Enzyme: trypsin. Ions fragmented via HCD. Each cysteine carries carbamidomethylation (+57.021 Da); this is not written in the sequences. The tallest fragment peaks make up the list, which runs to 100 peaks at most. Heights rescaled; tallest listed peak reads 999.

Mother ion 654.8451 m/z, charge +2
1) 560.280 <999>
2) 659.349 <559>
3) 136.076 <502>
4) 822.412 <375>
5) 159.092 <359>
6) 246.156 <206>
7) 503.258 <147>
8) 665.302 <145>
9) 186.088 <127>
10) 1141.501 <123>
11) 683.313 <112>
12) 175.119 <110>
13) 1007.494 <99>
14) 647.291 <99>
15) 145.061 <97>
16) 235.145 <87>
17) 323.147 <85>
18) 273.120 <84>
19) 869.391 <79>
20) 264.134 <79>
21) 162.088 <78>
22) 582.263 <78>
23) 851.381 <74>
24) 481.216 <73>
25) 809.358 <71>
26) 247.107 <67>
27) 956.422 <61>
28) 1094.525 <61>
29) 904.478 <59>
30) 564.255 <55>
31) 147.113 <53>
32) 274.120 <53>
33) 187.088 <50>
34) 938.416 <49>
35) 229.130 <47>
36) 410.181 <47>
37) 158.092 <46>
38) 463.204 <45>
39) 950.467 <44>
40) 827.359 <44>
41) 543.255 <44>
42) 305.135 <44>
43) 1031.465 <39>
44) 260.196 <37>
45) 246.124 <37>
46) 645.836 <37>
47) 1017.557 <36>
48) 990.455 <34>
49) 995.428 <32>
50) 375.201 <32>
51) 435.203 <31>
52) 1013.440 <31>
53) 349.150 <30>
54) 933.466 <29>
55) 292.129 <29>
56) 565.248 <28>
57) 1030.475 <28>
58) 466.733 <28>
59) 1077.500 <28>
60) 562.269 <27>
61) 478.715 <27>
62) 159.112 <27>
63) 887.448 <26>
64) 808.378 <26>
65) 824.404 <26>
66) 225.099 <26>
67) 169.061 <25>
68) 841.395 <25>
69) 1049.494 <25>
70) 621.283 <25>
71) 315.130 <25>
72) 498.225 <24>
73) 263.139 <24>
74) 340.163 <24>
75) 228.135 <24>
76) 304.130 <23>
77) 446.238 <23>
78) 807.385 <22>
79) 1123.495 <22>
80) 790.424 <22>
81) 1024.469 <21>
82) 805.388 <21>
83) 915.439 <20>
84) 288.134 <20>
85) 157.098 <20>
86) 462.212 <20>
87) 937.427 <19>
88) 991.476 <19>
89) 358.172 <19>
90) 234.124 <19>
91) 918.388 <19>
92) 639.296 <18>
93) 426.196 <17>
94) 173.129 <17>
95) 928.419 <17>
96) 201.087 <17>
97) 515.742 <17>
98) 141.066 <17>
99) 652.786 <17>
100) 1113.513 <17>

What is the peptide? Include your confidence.
1. QYINNDTSILK, 0.95

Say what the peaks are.
y6-NH3 659.349; imm. Y 136.076; a2 264.134; y8 904.478; y1 147.113; b2-H2O 274.120; b9-H2O 1031.465; y2 260.196; parent-H2O^2 645.836; y9 1017.557; b2 292.129; y8-NH3 887.448; b9 1049.494; y7 790.424; b8-H2O 918.388
Probably mixed in: NAHSATTWSGQYVGGAEAR, charge 3, m/z 654.98; its peaks: y1 175.119; b2 186.088; y2 246.156; b3 323.147; y3 375.201; b4 410.181; y4 446.238; b5 481.216; y5 503.258; y6 560.280; b6 582.263; b7 683.313; y8 822.412; b8 869.391; y9 950.467; b9 956.422; y10 1007.494; b10 1013.440; y11 1094.525; b11 1141.501